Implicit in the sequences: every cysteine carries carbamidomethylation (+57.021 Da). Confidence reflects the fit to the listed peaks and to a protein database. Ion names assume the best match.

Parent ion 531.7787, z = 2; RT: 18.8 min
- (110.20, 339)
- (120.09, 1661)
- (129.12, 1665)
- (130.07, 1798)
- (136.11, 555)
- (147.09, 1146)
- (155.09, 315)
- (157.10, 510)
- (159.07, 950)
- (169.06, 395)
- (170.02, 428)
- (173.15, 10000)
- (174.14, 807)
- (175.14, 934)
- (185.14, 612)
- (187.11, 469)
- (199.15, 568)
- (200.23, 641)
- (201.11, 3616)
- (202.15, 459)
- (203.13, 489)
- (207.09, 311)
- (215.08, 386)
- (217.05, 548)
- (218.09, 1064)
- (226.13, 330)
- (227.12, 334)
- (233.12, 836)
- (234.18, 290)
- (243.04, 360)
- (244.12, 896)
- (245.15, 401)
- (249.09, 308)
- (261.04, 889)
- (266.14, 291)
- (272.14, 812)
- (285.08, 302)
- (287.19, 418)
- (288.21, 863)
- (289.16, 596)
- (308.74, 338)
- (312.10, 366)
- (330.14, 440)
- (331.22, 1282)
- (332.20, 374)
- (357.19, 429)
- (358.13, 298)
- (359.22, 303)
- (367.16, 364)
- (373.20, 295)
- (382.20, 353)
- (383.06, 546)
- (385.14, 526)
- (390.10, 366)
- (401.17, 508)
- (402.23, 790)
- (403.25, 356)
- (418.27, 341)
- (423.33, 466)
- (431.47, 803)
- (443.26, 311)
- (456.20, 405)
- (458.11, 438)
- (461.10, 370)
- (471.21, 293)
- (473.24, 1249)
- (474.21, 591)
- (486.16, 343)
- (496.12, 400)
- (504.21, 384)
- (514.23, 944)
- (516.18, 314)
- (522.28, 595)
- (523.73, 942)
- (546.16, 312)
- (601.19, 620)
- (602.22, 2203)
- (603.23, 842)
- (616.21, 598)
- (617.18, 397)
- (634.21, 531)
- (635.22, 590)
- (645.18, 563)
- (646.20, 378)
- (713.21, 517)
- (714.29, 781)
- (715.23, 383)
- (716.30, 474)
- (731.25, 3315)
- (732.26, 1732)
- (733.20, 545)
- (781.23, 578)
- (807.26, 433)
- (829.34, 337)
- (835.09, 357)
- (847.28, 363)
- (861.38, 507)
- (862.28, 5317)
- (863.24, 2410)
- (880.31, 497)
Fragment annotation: 147.09 y1 +K | 218.09 y2 +A | 331.22 y3 +L | 402.23 y4 +A | 473.24 y5 +A | 602.22 y6 +E | 731.25 y7 +E | 862.28 y8 +M | 201.11 b2 +SL | 461.10 b4 +ME | 129.12 y1-H2O | 130.07 y1-NH3 | 385.14 y4-NH3 | 456.20 y5-NH3 | 173.15 a2 | 523.73 precursor-NH3++ | 603.23 y6 isotope | 863.24 y8 isotope
Ranking:
1) SLMEEAALAK (confident)
Modified residues: none
Molecular formula: C45H79N11O16S
Backbone bonds with an ion: 8 of 9
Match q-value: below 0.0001
From protein: Smrter, isoform G (Smr, M9PGZ8)
Protein positions: 764-773
Measured neutral mass: 1061.543 Da
Residues the ladder does not order: S1-L2

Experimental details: The study's record names Drosophila melanogaster and Homo sapiens. Experimental condition: strain: S2. Protease: trypsin. Data were collected on Orbitrap Fusion. Fragment tolerance: 0.5 m/z.